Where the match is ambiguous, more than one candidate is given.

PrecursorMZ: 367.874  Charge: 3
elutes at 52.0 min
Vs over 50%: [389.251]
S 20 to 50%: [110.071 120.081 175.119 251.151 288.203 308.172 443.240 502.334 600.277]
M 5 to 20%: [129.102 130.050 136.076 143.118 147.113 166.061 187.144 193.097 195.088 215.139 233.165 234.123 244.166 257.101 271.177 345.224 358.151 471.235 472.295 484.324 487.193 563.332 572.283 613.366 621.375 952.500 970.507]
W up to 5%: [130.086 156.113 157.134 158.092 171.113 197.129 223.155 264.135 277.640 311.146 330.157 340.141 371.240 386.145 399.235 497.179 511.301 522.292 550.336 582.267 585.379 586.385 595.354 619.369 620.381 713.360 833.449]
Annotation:
- 175.12: y1
- 288.20: y2
- 389.25: y3
- 502.33: y4
- 251.15: b2
- 308.17: b3
- 471.24: b4
- 600.28: b5
- 713.36: b6
- 158.09: y1-NH3
- 271.18: y2-NH3
- 371.24: y3-H2O
- 484.32: y4-H2O
- 613.37: y5-H2O
- 833.45: y7-H2O
- 970.51: y8-H2O
- 582.27: b5-H2O
- 223.16: a2
- 443.24: a4
- 572.28: a5
- 187.14: internal-LT-CO
- 195.09: internal-HG
- 197.13: internal-LT-H2O
- 215.14: internal-LT
- 358.15: internal-HGY
- 487.19: internal-HGYE
- 110.07: immonium H
- 136.08: immonium Y
Best match: IHGYELTLR
How sure: 99%
Formula: C50H80N14O14; Calculated mass: 1100.5978 Da; Matched intensity: 70%; Cleavages seen: 7 of 8; Measured neutral mass: 1100.600 Da

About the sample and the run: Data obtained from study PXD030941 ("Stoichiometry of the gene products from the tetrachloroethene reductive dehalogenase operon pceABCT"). Digested with trypsin. Acquisition instrument: Orbitrap Exploris 480.